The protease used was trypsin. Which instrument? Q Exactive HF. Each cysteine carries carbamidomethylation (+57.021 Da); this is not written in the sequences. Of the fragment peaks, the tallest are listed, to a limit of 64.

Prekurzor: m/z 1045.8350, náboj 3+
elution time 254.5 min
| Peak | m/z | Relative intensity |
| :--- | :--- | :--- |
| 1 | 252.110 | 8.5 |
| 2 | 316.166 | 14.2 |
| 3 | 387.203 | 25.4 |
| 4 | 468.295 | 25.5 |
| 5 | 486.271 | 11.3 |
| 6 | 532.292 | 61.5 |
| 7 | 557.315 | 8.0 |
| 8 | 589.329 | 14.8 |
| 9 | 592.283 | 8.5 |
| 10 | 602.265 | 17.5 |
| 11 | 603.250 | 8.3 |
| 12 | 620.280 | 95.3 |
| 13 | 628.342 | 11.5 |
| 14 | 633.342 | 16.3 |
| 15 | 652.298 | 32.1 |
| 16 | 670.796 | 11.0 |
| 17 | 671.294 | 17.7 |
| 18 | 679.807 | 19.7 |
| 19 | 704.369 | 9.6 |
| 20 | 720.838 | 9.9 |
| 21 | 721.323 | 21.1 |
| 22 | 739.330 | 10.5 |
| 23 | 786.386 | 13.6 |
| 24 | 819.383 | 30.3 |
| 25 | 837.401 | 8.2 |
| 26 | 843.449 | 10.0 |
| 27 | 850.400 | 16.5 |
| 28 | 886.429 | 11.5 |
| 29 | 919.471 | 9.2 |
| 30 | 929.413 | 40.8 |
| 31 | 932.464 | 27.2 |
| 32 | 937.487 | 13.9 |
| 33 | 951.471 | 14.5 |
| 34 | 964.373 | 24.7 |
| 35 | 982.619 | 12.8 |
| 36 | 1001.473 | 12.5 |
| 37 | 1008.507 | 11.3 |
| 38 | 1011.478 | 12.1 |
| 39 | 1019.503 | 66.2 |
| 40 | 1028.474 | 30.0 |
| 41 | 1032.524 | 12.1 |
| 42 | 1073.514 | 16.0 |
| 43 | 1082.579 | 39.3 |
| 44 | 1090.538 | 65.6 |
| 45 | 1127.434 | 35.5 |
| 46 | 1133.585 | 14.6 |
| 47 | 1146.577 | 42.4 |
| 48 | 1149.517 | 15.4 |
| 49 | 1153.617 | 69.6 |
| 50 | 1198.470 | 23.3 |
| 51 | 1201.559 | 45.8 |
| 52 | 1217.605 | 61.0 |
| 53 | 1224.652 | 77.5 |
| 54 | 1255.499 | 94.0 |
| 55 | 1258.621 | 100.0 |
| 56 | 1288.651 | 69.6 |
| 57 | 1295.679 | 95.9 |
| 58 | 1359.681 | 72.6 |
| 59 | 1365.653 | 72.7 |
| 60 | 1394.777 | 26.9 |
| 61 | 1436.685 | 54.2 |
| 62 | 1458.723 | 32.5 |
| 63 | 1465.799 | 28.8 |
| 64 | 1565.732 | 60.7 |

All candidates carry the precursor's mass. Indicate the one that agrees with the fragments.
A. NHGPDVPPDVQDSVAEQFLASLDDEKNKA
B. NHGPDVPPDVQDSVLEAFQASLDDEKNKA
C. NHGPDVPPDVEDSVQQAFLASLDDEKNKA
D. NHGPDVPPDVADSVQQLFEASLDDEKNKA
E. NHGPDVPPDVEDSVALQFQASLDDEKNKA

Selected: B, NHGPDVPPDVQDSVLEAFQASLDDEKNKA. Number of matched b and y ions: 13 for A, 16 for B, 12 for C, 12 for D and 12 for E.

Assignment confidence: very strong
Labelled peaks: 589.329 -> y5 | 704.369 -> y6 | 819.383 -> y7 | 932.464 -> y8 | 1019.503 -> y9 | 1090.538 -> y10 | 1365.653 -> y12 | 1436.685 -> y13 | 1565.732 -> y14 | 1258.621 -> y23++ | 252.110 -> b2 | 620.280 -> b6 | 929.413 -> b9 | 1028.474 -> b10 | 679.807 -> b13++ | 850.400 -> b16++ | 1001.473 -> y9-H2O | 1073.514 -> y10-NH3 | 1201.559 -> y11-NH3 | 602.265 -> b6-H2O | 603.250 -> b6-NH3 | 670.796 -> b13-H2O++ | 671.294 -> b13-NH3++ | 592.283 -> a6 | 652.298 -> internal PPDVQD